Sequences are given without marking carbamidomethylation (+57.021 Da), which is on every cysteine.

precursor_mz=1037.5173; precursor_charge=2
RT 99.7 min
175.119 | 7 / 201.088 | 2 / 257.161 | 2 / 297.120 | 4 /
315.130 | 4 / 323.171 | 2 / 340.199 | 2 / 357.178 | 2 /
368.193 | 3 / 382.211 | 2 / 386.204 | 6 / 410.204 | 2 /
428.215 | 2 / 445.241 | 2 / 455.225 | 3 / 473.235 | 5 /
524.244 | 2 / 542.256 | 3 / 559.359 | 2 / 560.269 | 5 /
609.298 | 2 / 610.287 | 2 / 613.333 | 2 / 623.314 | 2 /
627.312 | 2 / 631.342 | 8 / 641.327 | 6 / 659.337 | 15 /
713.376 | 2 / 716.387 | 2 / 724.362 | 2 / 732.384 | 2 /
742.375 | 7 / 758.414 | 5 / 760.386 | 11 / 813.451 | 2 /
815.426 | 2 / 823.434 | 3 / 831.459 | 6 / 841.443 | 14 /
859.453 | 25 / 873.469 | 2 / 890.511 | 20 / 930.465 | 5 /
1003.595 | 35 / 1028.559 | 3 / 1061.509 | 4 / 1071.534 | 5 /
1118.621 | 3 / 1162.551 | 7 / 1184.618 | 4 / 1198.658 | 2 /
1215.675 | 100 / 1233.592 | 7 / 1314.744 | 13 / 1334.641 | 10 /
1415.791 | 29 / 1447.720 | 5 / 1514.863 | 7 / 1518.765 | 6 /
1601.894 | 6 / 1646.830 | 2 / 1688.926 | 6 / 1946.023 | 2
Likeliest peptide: EANIQALTATMGDVNAAVER
Estimated confidence: 99%
Close rivals: nothing close
Modifications: none
Theoretical neutral mass: 2073.0161 Da
Error: +1.9 ppm
Labelled peaks: y1 (175.119) | y7 (758.414) | y9 (930.465) | y10 (1061.509) | y11 (1162.551) | y12 (1233.592) | y13 (1334.641) | y14 (1447.720) | y14(2+) (724.362) | y15 (1518.765) | y16 (1646.830) | b2 (201.088) | b3 (315.130) | b4 (428.215) | b6 (627.312) | b8 (841.443) | y3-NH3 (386.204) | b3-H2O (297.120) | b4-H2O (410.204) | b6-H2O (609.298) | b6-NH3 (610.287) | b8-H2O (823.434) | a8 (813.451)

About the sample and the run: Hemocyte protein extracted in Tris buffer with PMSF and protease inhibitors (with or without 0.2% SDS), TCA/acetone precipitation, trypsin digestion, ZipTip desalting, 120 min LC gradient on Q Exactive Orbitrap. Sample details: organism: Eulimnogammarus verrucosus; material: hemocytes. The sample was digested using trypsin. Measurements were performed with Q Exactive as the instrument.